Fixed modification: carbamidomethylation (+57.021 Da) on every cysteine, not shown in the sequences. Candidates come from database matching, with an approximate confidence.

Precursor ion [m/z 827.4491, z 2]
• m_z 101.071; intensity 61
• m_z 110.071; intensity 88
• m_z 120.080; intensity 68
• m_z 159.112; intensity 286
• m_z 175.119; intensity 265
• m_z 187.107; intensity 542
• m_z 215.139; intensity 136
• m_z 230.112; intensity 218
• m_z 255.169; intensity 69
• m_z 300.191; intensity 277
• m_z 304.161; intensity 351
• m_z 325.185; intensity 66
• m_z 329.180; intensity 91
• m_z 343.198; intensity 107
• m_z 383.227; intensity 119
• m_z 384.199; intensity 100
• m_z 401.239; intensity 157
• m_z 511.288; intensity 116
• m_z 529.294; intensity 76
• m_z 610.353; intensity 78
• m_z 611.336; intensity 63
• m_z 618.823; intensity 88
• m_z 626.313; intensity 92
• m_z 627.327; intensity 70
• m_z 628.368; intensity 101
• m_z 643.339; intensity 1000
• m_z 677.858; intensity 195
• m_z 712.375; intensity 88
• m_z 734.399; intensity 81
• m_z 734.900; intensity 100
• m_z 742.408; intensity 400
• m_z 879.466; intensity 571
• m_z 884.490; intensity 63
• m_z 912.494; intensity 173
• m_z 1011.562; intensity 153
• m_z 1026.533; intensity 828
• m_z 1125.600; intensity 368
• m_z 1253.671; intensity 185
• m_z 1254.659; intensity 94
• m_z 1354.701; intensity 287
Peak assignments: 643.339 (y(5)) | 1026.533 (y(8)) | 879.466 (y(7)) | 187.107 (b(2)) | 742.408 (y(6)) | 1125.600 (y(9)) | 304.161 (y(2)) | 1354.701 (y(11)) | 159.112 (a(2)) | 300.191 (b(3)) | 175.119 (y(1)) | 230.112 (int. TQ) | 677.858 (y(11) 2+) | 1253.671 (y(10)) | 912.494 (b(8)) | 401.239 (b(4)) | 1011.562 (b(9)) | 215.139 (int. IT) | 383.227 (b(4)-H2O) | 511.288 (b(5)-H2O) | 343.198 (int. ITQ) | 628.368 (b(6)) | 734.900 (y(12) 2+ M+1) | 626.313 (y(5)-NH3) | 329.180 (int. TQV) | 110.071 (immonium H) | 618.823 (y(10)-NH3 2+) | 734.399 (y(12) 2+) | 610.353 (b(6)-H2O) | 529.294 (b(5)) | 120.080 (immonium F) | 325.185 (int. ITQ-H2O) | 611.336 (b(6)-NH3) | 101.071 (immonium Q)
Top hit: SVITQVFHVPLEER, confident
Elemental formula: C75H120N20O22
Mass error: -3.0 ppm
Explained intensity: 94%
Bonds covered: 10 of 13
Source protein: Vigilin (HDLBP, Q00341)
Position in protein: 74-87
Protein's organism: Homo sapiens
Measured neutral mass: 1652.884 Da
Order taken from the database: S1-V2, P10-E12

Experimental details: The material is from Homo sapiens. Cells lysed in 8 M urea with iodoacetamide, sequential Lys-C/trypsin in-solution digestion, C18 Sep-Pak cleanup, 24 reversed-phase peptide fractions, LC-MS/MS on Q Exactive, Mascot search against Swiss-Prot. Experimental condition: run type: fraction series; strain: HCCLM3; material: cells; health: hepatocellular carcinoma; method: Q Exactive, data-dependent LC-MS/MS. The spectra were recorded with HCD fragmentation.